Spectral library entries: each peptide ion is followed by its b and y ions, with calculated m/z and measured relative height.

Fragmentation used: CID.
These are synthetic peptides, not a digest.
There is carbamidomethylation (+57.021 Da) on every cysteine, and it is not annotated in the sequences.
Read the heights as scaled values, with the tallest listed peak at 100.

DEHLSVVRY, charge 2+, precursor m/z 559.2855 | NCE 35
182.081 1 y1
245.077 1 b2
338.182 10 y2
341.164 1 b6 2+
368.721 1 y6 2+
382.136 34 b3
437.251 100 y3
468.749 32 b8 2+
495.220 22 b4
501.772 26 y8 2+
536.319 14 y4
582.252 6 b5
623.351 79 y5
681.320 3 b6
736.435 43 y6
780.389 5 b7
873.494 4 y7
936.490 1 b8

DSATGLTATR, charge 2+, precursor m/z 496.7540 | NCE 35
175.119 9 y1
203.066 7 b2
274.103 12 b3
276.167 20 y2
281.171 1 y5 2+
309.682 1 y6 2+
347.204 40 y3
360.206 4 y7 2+
375.151 53 b4
395.725 25 y8 2+
432.173 9 b5
439.241 3 y9 2+
448.251 84 y4
545.257 41 b6
561.336 27 y5
618.357 100 y6
646.304 20 b7
717.341 8 b8
719.405 70 y7
790.442 23 y8
818.389 5 b9

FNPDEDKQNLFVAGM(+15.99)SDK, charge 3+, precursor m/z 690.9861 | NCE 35
248.607 1 y4 2+
262.119 10 b2
262.140 10 y2
277.118 1 y5 2+
312.637 1 y6 2+
349.172 1 y3
359.171 1 b3
362.171 1 y7 2+
435.705 2 y8 2+
474.198 2 b4
487.714 4 b8 2+
492.247 1 y9 2+
496.207 1 y4
549.268 2 y10 2+
553.229 14 y5
601.278 11 b10 2+
603.241 4 b5
624.266 18 y6
674.812 12 b11 2+
677.345 7 y12 2+
718.268 3 b6
723.334 16 y7
724.346 16 b12 2+
734.859 3 y13 2+
759.865 5 b13 2+
788.376 1 b14 2+
799.380 4 y14 2+
846.363 2 b7
856.893 2 y15 2+
861.893 1 b15 2+
870.403 15 y8
905.409 100 b16 2+
905.420 100 y16 2+
962.441 2 y17 2+
962.923 2 b17 2+
974.421 1 b8
983.487 2 y9
1088.464 1 b9
1097.530 1 y10
1201.548 1 b10
1225.588 1 y11
1348.617 1 b11
1597.753 1 y14
1712.780 1 y15

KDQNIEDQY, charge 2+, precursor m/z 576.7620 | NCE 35
182.081 23 y1
244.129 16 b2
300.161 1 b5 2+
310.140 8 y2
364.682 4 b6 2+
372.188 6 b3
422.196 7 b7 2+
425.167 24 y3
486.225 58 b8 2+
486.231 58 b4
554.209 72 y4
599.315 100 b5
667.293 11 y5
728.357 66 b6
781.336 8 y6
843.384 25 b7
909.395 2 y7
971.443 72 b8
1024.422 2 y8